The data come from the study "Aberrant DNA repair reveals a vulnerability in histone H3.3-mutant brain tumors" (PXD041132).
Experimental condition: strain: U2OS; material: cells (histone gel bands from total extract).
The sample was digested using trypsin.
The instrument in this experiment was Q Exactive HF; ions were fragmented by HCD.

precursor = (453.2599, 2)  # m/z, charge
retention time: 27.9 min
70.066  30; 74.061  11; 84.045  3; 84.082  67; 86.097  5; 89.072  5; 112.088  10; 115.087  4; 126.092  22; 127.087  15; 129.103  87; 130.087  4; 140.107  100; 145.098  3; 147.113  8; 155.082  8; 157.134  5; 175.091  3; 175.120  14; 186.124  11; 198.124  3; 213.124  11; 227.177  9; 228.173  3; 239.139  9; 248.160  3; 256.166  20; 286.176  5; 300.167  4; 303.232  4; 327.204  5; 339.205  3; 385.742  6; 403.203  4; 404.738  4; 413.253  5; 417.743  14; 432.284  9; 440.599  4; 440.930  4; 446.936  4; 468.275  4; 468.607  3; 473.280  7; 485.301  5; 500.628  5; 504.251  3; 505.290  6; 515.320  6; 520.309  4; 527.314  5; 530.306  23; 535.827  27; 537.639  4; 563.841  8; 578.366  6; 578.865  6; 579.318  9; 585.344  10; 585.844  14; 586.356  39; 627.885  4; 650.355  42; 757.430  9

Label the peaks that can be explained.
147.113,y1 +K
248.160,y2 +T
432.284,y3 +K[+56.0262]
579.318,y4 +M[+15.9949]
650.355,y5 +A
417.743,y6++ +K[+56.0262]
256.166,b2 +AK[+56.0262]
327.204,b3 +A
129.103,y1-H2O
130.087,y1-NH3
515.320,y4-CH4SO
586.356,y5-CH4SO
385.742,y6-CH4SO++
239.139,b2-NH3
228.173,a2
74.061,imm. T
84.082,imm. K-NH3

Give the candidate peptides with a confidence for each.
AK[+56.0262]AM[+15.9949]K[+56.0262]TK, 0.90

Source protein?
Heterogeneous nuclear ribonucleoprotein D0 (HNRNPD, Q14103), residues 172 to 178.

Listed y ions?
y1, y2, y3, y4, y5 and y6.

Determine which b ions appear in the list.
b2 and b3.

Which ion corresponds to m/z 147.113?
At m/z 147.113: y1, corresponding to the last residue (K), charge 1+.